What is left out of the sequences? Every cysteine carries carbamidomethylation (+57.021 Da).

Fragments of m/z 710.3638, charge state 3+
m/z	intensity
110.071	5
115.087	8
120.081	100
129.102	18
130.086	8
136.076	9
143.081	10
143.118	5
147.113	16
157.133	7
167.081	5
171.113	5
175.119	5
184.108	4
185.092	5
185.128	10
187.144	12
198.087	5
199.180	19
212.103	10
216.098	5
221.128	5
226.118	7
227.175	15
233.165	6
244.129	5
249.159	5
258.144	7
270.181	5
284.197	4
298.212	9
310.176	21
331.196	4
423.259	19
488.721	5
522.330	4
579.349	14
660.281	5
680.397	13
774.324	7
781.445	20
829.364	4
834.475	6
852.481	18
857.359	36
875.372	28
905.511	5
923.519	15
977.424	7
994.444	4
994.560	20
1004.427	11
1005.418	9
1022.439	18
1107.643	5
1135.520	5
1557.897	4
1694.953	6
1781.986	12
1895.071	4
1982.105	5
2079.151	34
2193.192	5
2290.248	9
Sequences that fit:
- DKEDTANTFIAAATTGVLYK (prob. 0.99)
Chemical formula: C94H149N23O33; Mass error: +0.4 ppm; Cleavages seen: 15 of 19; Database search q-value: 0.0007; Taxon: Spodoptera frugiperda; Observed mass: 2128.070 Da; Order taken from the database: D1-K2, E3-A6
Fragment matches: 115.09 (internal AA-CO), 120.08 (F immonium), 129.10 (y1-H2O+), 130.09 (y1-NH3+), 136.08 (Y immonium), 143.08 (internal AA), 147.11 (y1+), 157.13 (internal IA-CO), 185.13 (internal IA), 198.09 (internal NT-H2O), 216.10 (internal NT), 226.12 (b2-H2O+), 244.13 (b2+), 258.14 (internal KE), 270.18 (internal GVL), 310.18 (y2+), 423.26 (y3+), 522.33 (y4+), 579.35 (y5+), 660.28 (b6+), 680.40 (y6+), 774.32 (b7+), 781.45 (y7+), 834.48 (y8-H2O+), 852.48 (y8+), 857.36 (b8-H2O+), 875.37 (b8+), 905.51 (y9-H2O+), 923.52 (y9+), 994.44 (a9+), 994.56 (y10+), 1004.43 (b9-H2O+), 1005.42 (b9-NH3+), 1022.44 (b9+), 1107.64 (y11+), 1135.52 (b10+)

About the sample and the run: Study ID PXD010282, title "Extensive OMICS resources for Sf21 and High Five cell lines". The study covers Spodoptera frugiperda and Trichoplusia ni. Recorded for this sample: strain: Sf21; material: cells; extract: tryptic peptides, high pH reversed-phase prefractionated; method: MaxQuant Andromeda peak list, HCD FTMS. Peptides were generated by digestion with trypsin. Where isotope peaks gave a fragment's charge, it was converted to its singly charged m/z.